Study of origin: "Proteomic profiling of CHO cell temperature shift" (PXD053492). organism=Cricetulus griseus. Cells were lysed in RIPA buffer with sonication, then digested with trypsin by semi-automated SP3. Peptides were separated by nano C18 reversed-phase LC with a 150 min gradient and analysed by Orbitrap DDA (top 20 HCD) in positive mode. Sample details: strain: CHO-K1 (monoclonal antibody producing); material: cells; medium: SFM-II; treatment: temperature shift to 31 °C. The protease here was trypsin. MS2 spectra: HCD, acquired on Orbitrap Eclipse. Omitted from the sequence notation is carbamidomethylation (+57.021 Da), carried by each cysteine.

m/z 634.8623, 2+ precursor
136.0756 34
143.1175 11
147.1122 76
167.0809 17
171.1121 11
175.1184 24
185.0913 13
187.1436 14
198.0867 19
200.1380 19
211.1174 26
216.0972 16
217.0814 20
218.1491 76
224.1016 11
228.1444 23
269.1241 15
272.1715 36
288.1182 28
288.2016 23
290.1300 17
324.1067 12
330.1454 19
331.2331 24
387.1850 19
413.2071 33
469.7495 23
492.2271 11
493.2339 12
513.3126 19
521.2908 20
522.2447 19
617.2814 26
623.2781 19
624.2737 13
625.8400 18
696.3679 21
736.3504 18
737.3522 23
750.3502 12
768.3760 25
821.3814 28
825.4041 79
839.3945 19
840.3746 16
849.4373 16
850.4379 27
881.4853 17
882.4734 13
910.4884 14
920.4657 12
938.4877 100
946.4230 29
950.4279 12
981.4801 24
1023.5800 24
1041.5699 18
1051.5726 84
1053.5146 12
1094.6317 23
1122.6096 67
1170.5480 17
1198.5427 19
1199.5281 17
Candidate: ARPELEELLAK (0.99)
Mods: none
Molecular formula: C56H97N15O18
Calculated mass: 1267.7136 Da
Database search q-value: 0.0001
Source protein: Large ribosomal subunit protein mL48 (Mrpl48, G3I9W5)
Species: Cricetulus griseus
Order not shown by the fragments: A1-R2, P3-E6
Annotated peaks: y1 (147.11), y2 (218.15), y3 (331.23), y9 (1041.57), y9 2+ (521.29), b2 (228.14), b6 (696.37), b7 (825.40), b7 2+ (413.21), b8 (938.49), b8 2+ (469.75), b9 (1051.57), b10 (1122.61), y2-H2O (200.14), y9-H2O (1023.58), b2-NH3 (211.12), a8 (910.49)